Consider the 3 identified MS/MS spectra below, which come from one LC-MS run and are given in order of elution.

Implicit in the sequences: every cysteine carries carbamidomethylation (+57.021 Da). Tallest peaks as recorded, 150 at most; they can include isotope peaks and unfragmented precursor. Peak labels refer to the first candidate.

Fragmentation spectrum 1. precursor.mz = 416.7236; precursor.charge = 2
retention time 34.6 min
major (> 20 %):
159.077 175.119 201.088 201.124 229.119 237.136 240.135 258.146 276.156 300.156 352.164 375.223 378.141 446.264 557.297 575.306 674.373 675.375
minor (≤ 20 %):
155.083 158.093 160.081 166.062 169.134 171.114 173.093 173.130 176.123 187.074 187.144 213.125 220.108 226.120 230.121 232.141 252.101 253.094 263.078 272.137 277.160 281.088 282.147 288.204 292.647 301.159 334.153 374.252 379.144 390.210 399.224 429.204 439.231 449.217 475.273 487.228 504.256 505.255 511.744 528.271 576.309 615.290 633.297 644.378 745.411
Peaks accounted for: {"159.077": "b(2)", "160.081": "b(2) iso1", "171.114": "internal AV", "173.093": "internal EA-CO", "201.088": "internal EA", "201.124": "internal VE-CO", "229.119": "internal VE", "230.121": "internal VE iso1", "240.135": "b(3)-H2O", "258.146": "b(3)", "276.156": "y(2)", "277.160": "y(2) iso1", "282.147": "internal AVE-H2O", "300.156": "internal AVE", "301.159": "internal AVE iso1", "375.223": "y(3)", "399.224": "internal VEAV", "446.264": "y(4)", "557.297": "b(6)", "575.306": "y(5)", "576.309": "y(5) iso1", "674.373": "y(6)", "675.375": "y(6) iso1", "745.411": "y(7)"}
Likeliest peptide: SAVEAVEK
Assignment confidence: 0.99
Other contenders: none close
Chemical formula: C35H61N9O14; Protein match: Large ribosomal subunit protein uL15 (rplO, Q5LW38); Taxon: Ruegeria pomeroyi
Further peaks fit a co-eluting peptide: VHDPYENTNR (3+, m/z 415.53): y(1) 175.119, b(2) 237.136, b(3) 352.164, y(3) 390.210, b(4) 449.217, y(4) 504.256, y(5) 633.297

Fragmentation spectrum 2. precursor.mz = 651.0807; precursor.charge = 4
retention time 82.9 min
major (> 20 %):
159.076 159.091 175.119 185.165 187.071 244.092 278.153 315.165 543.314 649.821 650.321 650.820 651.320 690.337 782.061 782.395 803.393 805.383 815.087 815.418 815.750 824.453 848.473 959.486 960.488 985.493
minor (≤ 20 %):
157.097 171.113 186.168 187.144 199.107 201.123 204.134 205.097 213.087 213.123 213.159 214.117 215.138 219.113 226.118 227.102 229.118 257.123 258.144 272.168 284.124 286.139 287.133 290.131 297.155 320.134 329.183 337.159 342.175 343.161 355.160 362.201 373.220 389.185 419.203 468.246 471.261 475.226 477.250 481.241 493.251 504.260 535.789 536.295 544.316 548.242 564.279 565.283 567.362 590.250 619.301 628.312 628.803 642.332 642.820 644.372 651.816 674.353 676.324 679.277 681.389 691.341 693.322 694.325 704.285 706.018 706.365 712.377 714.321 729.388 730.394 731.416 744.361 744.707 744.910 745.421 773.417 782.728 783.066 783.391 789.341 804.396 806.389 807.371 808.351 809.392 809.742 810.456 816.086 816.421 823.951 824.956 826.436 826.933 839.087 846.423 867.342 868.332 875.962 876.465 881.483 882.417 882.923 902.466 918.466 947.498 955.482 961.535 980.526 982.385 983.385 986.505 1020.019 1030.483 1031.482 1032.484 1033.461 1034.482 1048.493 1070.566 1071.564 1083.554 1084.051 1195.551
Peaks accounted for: {"159.076": "b(2)", "258.144": "b(3)", "278.153": "y(2)", "389.185": "y(3)-NH3", "468.246": "b(5)-H2O", "477.250": "y(4)", "564.279": "y(5)", "565.283": "y(5) iso1", "693.322": "y(6)", "694.325": "y(6) iso1", "706.018": "y(18)+++", "731.416": "b(13)++", "744.361": "y(19)+++", "782.061": "y(20)+++", "782.395": "y(20)+++ iso1", "782.728": "y(20)+++ iso2", "783.066": "y(20)+++ iso3", "808.351": "y(7)", "815.087": "y(21)+++", "815.418": "y(21)+++ iso1", "815.750": "y(21)+++ iso2", "816.086": "y(21)+++ iso3", "823.951": "b(15)++", "824.453": "b(15)++ iso1", "824.956": "b(15)++ iso2", "882.417": "y(15)++", "882.923": "y(15)++ iso1"}
Likeliest peptide: SAVLDRPVPQRLEGQFDESAQMK
Assignment confidence: 0.99
Other contenders: none close
Chemical formula: C111H181N33O37S; Protein match: Metal-dependent carboxypeptidase (SPO2053, Q5LRS2); Taxon: Ruegeria pomeroyi
Further peaks fit a co-eluting peptide: GEGVGVEMPELGK (2+, m/z 651.32): b(2) 187.071, y(2) 204.134, b(3) 244.092, b(4) 343.161, y(5) 543.314, y(6) 674.353, y(7) 803.393, y(8) 902.466, y(9) 959.486

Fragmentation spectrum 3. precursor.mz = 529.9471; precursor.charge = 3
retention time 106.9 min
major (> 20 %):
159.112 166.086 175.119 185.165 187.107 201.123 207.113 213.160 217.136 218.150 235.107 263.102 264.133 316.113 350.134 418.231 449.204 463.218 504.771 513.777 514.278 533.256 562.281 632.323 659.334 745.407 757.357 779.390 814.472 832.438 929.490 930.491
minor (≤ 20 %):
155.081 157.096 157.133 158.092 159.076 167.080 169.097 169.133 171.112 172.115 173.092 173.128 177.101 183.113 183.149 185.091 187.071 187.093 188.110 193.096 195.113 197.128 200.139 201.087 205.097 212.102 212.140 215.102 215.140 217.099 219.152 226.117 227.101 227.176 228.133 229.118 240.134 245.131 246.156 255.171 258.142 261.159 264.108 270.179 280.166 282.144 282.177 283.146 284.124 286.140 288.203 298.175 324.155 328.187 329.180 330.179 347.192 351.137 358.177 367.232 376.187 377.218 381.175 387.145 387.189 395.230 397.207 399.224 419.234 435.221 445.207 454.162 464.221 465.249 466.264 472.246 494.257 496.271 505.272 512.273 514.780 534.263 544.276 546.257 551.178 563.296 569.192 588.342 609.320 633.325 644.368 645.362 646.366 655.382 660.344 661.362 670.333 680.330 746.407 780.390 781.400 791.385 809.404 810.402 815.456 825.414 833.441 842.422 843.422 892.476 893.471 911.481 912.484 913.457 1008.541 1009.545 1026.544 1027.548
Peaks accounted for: {"159.112": "a(2)", "169.097": "b(2)-H2O", "187.107": "b(2)", "188.110": "b(2) iso1", "200.139": "y(2)-H2O", "201.123": "y(2)-NH3", "218.150": "y(2)", "219.152": "y(2) iso1", "264.133": "internal PPS-H2O", "280.166": "internal PSL-H2O", "282.144": "internal PPS", "283.146": "internal PPS iso1", "286.140": "internal VDA", "298.175": "internal PSL", "316.113": "internal DAE", "328.187": "internal LVD", "329.180": "y(3)-H2O", "347.192": "y(3)", "350.134": "internal SFD", "351.137": "internal SFD iso1", "376.187": "internal FDL", "395.230": "internal LPPS", "399.224": "internal LVDA", "418.231": "y(4)", "419.234": "y(4) iso1", "449.204": "b(4)", "463.218": "internal SFDL", "464.221": "internal SFDL iso1", "465.249": "y(9)++", "504.771": "y(10)-H2O++", "505.272": "y(10)-H2O++ iso1", "512.273": "internal PSLVD", "513.777": "y(10)++", "514.278": "y(10)++ iso1", "514.780": "y(10)++ iso2", "533.256": "y(5)", "534.263": "y(5) iso1", "544.276": "b(5)-H2O", "562.281": "b(5)", "609.320": "internal PPSLVD", "632.323": "y(6)", "633.325": "y(6) iso1", "659.334": "b(6)", "745.407": "y(7)", "746.407": "y(7) iso1", "825.414": "b(8)-H2O", "832.438": "y(8)", "833.441": "y(8) iso1", "911.481": "y(9)-H2O", "912.484": "y(9)-H2O iso1", "929.490": "y(9)", "930.491": "y(9) iso1", "1008.541": "y(10)-H2O", "1009.545": "y(10)-H2O iso1", "1026.544": "y(10)", "1027.548": "y(10) iso1"}
Likeliest peptide: VSFDLPPSLVDAEAK
Assignment confidence: 0.99
Other contenders: none close
Chemical formula: C72H114N16O24; Protein match: Trigger factor (tig, Q5LR43); Taxon: Ruegeria pomeroyi

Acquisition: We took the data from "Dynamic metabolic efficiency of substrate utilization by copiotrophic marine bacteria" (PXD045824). The study covers Alteromonas macleodii and Ruegeria pomeroyi DSS-3. Conditions of this sample: strain: DSS-3; material: cells; medium: acetate. The digestion used trypsin. The measurements were made on Orbitrap Fusion.